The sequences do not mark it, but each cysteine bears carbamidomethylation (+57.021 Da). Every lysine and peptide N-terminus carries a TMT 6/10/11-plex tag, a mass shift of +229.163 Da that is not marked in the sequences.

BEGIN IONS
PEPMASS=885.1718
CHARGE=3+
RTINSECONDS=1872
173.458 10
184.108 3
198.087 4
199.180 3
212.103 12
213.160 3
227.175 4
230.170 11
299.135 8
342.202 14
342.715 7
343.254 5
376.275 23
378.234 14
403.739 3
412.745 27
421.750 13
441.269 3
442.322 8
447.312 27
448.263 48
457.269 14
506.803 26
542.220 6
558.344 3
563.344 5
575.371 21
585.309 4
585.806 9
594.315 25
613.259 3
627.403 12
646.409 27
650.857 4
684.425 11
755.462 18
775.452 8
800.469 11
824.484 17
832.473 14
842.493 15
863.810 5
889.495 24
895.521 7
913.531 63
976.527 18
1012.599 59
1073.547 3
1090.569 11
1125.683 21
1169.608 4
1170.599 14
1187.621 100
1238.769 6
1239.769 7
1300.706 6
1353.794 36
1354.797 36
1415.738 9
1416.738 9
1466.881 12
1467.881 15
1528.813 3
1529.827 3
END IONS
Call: LVGQGASAVLLDLPNSGGEAQAK (very high)
Modified residues: only the fixed ones; Elemental formula: C110[13C]8H199N29[15N]2O37; Calculated monoisotopic mass: 2652.4852 Da; Precursor error: +3.1 ppm; Share of listed intensity explained: 81%; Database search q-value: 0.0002; Protein: 3-hydroxyacyl-CoA dehydrogenase type-2 (HSD17B10, Q99714); Location: 30-52; Taxon: Homo sapiens; Observed mass: 2652.494 Da; Stretches of unproven order: G3-Q4
Matched peaks:
mz,ion
376.275,y1
447.312,y2
575.371,y3
646.409,y4
775.452,y5
832.473,y6
889.495,y7
976.527,y8
1090.569,y9
1187.621,y10
594.315,y10(2+)
1300.706,y11
650.857,y11(2+)
1415.738,y12
1528.813,y13
343.254,b1
442.322,b2
627.403,b4
684.425,b5
755.462,b6
842.493,b7
913.531,b8
1012.599,b9
1125.683,b10
1238.769,b11
1353.794,b12
1466.881,b13
558.344,y3-NH3
1073.547,y9-NH3
1169.608,y10-H2O
1170.599,y10-NH3
585.309,y10-H2O(2+)
585.806,y10-NH3(2+)
824.484,b7-H2O
895.521,b8-H2O
184.108,int(PN-CO)
199.180,int(LL-CO)
212.103,int(PN)
213.160,int(VL)
227.175,int(LL)
299.135,int(PNS)
342.202,int(LLD)
441.269,int(VLLD)
542.220,int(PNSGGE)
230.170,tag ion
1239.769,b11+i
1354.797,b12+i
1416.738,y12+i
1467.881,b13+i
1529.827,y13+i

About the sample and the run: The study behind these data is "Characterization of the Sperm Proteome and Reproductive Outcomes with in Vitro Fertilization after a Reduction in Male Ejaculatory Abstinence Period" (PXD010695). Derived from Homo sapiens. The enzyme used for digestion was trypsin. Fragment spectra were generated by HCD and measured on Orbitrap Fusion.